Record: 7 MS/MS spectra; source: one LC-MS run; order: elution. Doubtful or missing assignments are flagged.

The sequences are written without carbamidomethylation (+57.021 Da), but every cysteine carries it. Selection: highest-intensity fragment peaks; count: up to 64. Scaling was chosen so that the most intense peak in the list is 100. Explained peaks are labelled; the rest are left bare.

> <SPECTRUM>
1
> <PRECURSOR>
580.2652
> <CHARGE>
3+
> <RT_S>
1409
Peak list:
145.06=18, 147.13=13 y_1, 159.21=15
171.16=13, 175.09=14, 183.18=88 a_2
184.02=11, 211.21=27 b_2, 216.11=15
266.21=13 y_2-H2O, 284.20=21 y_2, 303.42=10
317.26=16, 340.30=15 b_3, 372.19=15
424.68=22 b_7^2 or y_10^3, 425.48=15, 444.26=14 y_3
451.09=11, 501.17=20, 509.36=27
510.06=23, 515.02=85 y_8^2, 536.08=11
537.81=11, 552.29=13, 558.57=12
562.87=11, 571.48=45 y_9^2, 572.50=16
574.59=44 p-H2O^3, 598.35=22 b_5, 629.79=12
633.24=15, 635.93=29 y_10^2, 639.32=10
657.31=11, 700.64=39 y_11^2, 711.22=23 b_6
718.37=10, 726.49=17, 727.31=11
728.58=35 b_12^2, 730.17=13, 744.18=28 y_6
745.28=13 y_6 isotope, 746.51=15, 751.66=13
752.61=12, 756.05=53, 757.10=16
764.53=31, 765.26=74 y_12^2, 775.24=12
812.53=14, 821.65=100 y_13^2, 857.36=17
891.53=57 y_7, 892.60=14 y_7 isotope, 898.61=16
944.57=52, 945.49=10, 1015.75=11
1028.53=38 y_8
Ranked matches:
1. PLEEEIHFNDACHK | 99%

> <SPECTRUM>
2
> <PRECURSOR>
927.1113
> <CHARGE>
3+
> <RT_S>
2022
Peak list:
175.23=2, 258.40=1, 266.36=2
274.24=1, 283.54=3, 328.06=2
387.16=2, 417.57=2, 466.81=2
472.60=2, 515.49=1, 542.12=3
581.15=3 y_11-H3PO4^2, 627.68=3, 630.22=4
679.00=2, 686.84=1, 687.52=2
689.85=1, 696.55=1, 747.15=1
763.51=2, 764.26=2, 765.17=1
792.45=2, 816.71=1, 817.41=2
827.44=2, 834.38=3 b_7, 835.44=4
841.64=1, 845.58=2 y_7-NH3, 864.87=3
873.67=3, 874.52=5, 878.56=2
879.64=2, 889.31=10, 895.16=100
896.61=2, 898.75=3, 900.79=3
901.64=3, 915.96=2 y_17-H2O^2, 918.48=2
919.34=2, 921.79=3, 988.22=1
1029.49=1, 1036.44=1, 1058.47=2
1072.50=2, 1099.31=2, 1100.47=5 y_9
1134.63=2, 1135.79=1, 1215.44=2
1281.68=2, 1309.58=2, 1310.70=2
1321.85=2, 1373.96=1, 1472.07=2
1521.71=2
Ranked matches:
1. RDFTNEAPPAPLPDASAS(ph)PLSPHRR | 45%
2. RDFTNEAPPAPLPDASASPLS(ph)PHRR | 40%
3. RDFTNEAPPAPLPDAS(ph)ASPLSPHRR | 5%
The fragments leave the site open.

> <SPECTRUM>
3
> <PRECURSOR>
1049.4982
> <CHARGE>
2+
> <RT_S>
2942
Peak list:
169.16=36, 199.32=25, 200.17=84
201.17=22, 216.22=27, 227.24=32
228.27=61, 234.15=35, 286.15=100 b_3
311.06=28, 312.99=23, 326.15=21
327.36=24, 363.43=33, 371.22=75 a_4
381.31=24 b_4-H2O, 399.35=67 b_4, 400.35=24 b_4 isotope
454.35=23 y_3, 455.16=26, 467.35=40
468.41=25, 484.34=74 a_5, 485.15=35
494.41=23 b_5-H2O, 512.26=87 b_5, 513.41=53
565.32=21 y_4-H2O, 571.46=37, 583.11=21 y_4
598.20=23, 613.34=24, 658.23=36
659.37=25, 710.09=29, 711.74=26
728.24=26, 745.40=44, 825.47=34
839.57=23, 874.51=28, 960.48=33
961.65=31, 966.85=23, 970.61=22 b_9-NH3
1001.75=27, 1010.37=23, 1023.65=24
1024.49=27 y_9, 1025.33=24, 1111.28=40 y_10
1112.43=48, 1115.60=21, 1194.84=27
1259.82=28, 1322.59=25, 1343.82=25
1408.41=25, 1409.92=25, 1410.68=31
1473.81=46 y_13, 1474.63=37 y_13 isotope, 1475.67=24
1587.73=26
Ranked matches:
1. LGDLLISQFSGPSAEQ(deam)M(ox)CK | 85%

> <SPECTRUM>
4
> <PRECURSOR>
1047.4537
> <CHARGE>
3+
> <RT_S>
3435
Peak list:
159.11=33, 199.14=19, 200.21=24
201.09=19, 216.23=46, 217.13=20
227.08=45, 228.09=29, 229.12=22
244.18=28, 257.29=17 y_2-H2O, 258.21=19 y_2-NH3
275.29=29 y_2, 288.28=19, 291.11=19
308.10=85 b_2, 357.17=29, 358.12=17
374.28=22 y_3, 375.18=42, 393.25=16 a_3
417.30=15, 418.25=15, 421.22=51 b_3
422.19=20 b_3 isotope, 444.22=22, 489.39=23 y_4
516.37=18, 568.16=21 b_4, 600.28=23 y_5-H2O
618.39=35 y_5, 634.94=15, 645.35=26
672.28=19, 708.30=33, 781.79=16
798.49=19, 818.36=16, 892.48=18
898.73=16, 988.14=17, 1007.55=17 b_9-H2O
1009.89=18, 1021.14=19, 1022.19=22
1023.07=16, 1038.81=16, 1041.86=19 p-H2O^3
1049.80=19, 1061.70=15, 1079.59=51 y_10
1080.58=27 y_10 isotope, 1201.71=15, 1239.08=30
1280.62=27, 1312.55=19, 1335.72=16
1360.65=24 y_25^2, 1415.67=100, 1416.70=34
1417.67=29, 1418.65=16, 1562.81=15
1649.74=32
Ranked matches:
1. CM(ox)LFSSALVS(ph)SHSDNESLGGFSIEDVQK | 25%
2. CM(ox)LFSSALVSS(ph)HSDNESLGGFSIEDVQK | 20%
3. CM(ox)LFSS(ph)ALVSSHSDNESLGGFSIEDVQK | 20%
4. CM(ox)LFS(ph)SALVSSHSDNESLGGFSIEDVQK | 10%
The fragments leave the site open.

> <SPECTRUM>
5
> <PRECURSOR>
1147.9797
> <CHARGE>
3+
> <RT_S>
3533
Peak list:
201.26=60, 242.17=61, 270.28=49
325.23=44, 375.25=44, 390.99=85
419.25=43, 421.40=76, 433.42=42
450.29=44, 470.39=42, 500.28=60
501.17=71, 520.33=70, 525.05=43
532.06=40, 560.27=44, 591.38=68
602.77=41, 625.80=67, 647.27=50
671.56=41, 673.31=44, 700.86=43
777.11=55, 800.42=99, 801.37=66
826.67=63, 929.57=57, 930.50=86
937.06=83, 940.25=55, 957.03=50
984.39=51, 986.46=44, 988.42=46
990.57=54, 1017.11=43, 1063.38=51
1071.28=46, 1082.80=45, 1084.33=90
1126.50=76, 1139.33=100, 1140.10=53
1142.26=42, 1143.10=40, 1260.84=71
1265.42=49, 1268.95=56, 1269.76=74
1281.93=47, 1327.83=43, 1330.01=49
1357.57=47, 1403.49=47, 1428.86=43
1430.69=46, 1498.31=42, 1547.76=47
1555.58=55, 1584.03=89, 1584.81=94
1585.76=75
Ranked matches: unassigned

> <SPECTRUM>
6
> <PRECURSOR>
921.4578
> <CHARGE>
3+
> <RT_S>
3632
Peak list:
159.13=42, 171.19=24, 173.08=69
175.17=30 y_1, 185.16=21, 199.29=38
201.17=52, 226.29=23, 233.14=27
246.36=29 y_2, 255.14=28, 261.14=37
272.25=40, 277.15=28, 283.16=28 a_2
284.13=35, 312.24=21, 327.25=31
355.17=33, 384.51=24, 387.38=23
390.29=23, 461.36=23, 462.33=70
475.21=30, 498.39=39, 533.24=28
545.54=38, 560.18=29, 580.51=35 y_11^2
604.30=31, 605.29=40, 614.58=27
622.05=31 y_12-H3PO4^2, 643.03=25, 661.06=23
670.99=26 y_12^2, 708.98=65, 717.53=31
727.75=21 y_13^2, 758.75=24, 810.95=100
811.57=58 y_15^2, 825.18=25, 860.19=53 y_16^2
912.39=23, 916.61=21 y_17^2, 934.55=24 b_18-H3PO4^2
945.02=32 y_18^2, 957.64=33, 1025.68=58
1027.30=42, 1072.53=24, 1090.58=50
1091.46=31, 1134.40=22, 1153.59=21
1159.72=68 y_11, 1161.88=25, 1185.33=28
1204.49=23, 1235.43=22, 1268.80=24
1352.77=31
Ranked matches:
1. YFEGEFTGLPPALT(ph)PPAPHSLLTAR | 90%

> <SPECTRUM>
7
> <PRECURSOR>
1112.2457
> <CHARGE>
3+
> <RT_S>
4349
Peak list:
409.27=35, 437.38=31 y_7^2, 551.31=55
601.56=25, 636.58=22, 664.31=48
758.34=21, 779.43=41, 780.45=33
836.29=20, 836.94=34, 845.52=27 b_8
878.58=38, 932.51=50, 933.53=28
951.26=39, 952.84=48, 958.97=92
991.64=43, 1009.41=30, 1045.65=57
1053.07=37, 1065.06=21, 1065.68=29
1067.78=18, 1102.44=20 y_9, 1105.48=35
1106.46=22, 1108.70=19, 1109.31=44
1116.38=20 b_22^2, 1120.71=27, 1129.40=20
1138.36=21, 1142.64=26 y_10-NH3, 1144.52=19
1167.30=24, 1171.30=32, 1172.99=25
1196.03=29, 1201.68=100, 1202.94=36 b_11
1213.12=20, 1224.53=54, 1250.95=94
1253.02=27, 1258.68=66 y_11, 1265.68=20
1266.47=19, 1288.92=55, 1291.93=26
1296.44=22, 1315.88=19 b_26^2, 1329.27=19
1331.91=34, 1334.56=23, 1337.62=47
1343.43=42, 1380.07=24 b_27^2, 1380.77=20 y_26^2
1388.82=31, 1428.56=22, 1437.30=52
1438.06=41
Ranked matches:
1. KMITVNASLFPSSVTNSLIAVGNDGLQERDR isolated at M+2 | 35%
2. FESPKFNHNLLPSETAHKPDLSSKTPTSPK | 20%
More than one peptide fits the precursor and some of the fragments.

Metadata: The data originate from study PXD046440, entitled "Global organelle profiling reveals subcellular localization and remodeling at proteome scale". Organisms in this study: Homo sapiens and Human coronavirus OC43. The study maps the subcellular location of human proteins by immuno-capture of organelles and subcellular structures from HEK293 cells carrying CRISPR-introduced endogenous tags, followed by mass spectrometry. It also profiles how protein localization changes after infection with coronavirus OC43. A centrifugation-based nuclear/organelle/cytosol fractionation complements the immunoprecipitations. Sample details: strain: HEK293; material: cells. The digest was prepared with trypsin. The fragmentation method was HCD, and the measurements were made on Orbitrap Fusion Lumos. The fragment scans are low resolution (about ±0.5 m/z).